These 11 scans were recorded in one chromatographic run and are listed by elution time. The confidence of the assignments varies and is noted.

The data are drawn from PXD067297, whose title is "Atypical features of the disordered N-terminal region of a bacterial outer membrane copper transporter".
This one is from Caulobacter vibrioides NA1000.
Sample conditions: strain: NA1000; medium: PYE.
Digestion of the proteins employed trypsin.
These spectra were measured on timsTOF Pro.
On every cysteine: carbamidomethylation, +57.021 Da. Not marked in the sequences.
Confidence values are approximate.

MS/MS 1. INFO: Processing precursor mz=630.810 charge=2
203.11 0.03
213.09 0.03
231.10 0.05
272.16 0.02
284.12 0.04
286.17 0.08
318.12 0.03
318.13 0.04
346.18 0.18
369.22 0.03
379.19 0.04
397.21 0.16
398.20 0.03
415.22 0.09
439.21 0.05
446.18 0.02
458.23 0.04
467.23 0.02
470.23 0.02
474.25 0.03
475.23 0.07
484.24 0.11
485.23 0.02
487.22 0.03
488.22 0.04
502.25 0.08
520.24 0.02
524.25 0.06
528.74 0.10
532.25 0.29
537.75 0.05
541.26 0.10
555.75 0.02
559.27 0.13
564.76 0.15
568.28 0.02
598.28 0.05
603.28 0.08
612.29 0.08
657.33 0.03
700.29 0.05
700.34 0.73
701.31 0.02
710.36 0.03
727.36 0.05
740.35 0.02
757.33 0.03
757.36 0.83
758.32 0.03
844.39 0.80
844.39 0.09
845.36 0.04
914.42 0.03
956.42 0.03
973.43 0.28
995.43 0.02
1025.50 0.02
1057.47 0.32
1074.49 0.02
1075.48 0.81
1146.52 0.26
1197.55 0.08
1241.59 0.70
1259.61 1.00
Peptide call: unidentified
Seems to contain ions of: LATESGPAGEGGGR, 2+, precursor 629.80. Ions: 286.17: b3+, 346.18: y4+, 415.22: b4+, 502.25: b5+, 532.25: y6+, 559.27: b6+, 603.28: y7+, 700.34: y8+, 727.36: b8+, 757.36: y9+, 844.39: y10+, 973.43: y11+, 1074.49: y12+

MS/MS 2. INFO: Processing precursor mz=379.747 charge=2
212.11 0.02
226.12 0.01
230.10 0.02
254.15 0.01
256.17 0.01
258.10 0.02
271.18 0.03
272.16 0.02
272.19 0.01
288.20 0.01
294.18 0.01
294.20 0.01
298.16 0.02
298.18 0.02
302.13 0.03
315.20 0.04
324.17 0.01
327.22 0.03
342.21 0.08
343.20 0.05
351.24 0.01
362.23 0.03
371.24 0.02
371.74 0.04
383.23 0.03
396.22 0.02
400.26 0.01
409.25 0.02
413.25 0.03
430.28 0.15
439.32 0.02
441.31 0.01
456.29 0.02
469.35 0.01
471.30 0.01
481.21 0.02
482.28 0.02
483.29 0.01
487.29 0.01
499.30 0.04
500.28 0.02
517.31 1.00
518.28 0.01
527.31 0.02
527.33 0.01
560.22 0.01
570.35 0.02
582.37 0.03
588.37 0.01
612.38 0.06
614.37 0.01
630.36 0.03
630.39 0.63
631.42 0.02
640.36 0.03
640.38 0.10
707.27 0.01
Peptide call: KLSAALR (95%)
Mods: none; Formula: C33H63N11O9; Residues the ladder does not order: L6-R7
Assigned peaks: 430.28: y4+, 517.31: y5+, 630.39: y6+, 400.26: b4+, 471.30: b5+, 271.18: y2-NH3+, 342.21: y3-NH3+, 413.25: y4-NH3+, 499.30: y5-H2O+, 500.28: y5-NH3+, 612.38: y6-H2O+, 383.23: b4-NH3+, 371.24: precursor-NH3++, 256.17: internal AAL, 343.20: internal LSAA

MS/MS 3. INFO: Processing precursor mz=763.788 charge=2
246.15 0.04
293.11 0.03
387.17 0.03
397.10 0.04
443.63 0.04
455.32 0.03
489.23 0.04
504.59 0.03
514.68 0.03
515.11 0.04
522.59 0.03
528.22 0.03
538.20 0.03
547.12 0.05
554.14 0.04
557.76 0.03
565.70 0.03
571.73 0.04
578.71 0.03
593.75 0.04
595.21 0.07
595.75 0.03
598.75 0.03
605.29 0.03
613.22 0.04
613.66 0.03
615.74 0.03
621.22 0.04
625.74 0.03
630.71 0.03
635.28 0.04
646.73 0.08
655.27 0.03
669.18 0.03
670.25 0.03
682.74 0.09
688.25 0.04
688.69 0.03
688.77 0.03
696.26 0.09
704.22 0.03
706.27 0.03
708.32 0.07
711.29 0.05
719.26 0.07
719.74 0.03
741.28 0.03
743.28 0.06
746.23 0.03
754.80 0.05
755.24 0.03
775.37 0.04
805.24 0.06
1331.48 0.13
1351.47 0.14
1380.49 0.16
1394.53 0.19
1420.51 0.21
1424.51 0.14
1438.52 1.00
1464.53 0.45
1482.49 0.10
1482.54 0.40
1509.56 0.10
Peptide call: no reliable match

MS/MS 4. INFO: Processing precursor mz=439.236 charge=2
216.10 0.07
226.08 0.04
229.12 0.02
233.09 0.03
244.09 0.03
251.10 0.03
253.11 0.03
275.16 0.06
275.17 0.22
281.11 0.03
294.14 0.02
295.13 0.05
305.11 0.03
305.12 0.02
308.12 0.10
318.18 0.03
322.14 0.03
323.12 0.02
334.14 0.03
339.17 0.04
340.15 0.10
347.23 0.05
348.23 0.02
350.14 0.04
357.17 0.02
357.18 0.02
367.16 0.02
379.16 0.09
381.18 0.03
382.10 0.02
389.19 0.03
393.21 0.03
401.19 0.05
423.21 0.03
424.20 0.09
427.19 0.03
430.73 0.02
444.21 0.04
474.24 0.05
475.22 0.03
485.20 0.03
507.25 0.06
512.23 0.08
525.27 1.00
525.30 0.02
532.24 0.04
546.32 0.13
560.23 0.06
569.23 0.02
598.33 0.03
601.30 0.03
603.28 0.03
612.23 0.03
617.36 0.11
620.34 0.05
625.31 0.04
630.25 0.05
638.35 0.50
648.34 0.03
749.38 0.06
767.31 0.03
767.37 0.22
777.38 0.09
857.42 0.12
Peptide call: unassigned

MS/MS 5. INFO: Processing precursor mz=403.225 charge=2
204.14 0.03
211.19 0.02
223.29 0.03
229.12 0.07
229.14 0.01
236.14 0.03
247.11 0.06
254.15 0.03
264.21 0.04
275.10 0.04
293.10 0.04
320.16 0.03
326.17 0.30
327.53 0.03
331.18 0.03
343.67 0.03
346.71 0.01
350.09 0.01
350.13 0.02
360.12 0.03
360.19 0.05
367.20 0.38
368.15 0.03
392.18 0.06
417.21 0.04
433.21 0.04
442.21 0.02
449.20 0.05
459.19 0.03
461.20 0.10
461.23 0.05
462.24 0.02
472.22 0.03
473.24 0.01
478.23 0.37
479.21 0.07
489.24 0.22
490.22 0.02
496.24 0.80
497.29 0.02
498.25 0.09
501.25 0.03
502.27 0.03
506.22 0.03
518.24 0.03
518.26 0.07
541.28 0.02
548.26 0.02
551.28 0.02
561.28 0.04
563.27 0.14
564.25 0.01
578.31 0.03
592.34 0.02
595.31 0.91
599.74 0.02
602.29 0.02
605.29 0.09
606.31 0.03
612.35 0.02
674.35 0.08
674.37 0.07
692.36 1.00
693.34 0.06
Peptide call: none found

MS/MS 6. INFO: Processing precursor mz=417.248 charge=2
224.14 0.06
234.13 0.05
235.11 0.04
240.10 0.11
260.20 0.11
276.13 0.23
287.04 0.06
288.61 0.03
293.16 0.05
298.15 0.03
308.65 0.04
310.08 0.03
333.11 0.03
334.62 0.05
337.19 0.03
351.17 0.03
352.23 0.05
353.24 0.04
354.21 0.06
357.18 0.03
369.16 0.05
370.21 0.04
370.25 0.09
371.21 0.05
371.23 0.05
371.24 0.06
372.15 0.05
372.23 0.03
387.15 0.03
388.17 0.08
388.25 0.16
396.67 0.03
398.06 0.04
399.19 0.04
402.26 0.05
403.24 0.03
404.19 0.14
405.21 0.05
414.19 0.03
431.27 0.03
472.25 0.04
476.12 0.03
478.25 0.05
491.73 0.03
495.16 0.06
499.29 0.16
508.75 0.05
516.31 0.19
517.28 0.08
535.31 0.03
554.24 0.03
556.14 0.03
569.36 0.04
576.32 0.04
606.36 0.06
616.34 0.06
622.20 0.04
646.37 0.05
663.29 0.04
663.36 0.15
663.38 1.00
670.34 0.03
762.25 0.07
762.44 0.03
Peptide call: AVFQQLK (90%)
Mods: none; Formula: C39H64N10O10; Residues the ladder does not order: L6-K7
Assigned peaks: 260.20: y2+, 388.25: y3+, 516.31: y4+, 663.38: y5+, 762.44: y6+, 371.23: y3-NH3+, 499.29: y4-NH3+, 646.37: y5-NH3+, 370.21: internal QQL

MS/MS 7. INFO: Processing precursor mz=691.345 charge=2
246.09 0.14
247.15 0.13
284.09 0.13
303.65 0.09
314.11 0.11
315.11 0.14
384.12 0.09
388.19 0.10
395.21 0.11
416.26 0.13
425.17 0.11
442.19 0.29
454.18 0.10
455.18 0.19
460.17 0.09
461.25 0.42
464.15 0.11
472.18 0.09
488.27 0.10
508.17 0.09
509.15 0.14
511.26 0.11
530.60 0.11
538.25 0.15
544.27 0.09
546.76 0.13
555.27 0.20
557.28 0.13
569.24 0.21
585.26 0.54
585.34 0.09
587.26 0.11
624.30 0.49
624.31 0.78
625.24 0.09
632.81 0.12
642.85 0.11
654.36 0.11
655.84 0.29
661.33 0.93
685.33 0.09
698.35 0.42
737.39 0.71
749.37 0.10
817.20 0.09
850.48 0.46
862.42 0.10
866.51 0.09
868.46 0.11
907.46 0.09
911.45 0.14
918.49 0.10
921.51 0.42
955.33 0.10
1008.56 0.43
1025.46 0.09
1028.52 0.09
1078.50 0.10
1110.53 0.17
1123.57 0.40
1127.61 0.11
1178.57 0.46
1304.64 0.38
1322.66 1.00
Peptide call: no reliable match

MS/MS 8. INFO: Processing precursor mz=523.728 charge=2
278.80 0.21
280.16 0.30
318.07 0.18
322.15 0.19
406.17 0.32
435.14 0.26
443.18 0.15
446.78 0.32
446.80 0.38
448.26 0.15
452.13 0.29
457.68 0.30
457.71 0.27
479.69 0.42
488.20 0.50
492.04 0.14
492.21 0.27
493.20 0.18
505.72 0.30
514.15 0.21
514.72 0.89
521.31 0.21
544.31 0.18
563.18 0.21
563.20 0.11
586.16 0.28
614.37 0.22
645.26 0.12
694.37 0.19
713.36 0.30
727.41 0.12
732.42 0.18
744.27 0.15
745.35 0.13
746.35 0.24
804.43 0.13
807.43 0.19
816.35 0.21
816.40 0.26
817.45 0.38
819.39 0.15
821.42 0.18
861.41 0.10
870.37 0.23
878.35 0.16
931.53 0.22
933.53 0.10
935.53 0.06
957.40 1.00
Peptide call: unidentified

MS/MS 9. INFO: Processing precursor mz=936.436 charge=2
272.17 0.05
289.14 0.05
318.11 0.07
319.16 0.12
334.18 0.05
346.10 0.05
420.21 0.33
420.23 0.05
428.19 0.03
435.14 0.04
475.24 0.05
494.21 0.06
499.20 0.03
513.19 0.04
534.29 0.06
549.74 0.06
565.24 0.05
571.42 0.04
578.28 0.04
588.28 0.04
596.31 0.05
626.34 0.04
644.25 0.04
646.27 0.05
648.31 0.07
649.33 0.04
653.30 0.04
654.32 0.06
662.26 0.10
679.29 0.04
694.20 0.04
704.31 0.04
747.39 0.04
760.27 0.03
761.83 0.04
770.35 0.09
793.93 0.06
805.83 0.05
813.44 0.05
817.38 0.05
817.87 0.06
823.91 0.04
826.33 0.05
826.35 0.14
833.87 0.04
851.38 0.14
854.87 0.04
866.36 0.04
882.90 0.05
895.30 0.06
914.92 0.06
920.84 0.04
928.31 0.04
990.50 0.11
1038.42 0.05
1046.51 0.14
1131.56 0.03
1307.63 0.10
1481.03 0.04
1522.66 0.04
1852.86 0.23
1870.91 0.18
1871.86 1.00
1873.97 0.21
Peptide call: no confident match

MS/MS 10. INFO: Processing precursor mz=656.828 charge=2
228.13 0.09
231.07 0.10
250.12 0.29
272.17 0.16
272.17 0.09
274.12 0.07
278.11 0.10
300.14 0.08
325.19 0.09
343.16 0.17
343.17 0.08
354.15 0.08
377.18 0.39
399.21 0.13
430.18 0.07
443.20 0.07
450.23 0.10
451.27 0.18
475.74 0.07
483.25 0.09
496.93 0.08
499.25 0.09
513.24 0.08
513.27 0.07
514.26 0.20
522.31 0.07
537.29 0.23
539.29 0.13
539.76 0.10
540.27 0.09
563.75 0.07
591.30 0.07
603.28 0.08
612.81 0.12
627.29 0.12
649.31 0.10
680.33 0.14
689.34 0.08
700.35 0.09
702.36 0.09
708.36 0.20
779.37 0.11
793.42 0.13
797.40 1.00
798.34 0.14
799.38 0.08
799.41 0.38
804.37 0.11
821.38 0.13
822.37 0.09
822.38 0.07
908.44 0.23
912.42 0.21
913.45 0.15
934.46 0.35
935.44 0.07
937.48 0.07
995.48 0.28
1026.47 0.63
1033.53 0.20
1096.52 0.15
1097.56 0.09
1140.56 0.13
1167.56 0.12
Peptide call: no peptide assigned
Seems to contain ions of: FATSDLNDLYR, 2+, precursor 657.82. Ions: 451.27: y3+, 680.33: y5+, 793.42: y6+, 995.48: y8+, 1096.52: y9+, 1167.56: y10+

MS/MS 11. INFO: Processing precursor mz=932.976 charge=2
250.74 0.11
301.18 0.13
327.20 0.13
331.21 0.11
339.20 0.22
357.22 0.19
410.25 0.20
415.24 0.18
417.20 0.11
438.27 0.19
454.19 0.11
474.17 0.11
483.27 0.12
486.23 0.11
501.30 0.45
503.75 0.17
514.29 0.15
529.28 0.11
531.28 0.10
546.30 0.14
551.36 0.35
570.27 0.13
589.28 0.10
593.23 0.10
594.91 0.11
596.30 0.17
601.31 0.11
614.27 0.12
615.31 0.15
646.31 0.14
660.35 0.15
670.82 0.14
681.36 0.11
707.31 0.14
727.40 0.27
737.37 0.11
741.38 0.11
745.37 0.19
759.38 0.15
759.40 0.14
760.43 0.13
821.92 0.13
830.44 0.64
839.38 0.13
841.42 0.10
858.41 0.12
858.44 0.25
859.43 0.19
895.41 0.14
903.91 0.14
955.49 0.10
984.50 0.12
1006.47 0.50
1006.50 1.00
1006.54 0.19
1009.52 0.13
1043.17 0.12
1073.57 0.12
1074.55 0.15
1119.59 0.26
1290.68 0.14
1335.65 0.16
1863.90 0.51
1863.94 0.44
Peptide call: none found
Seems to contain ions of: MNVALSELPSFTCLPGK, 2+, precursor 932.47. Ions: 529.28: b5+, 858.44: b8+, 955.49: b9+, 1006.50: y9+, 1119.59: y10+, 1335.65: y12+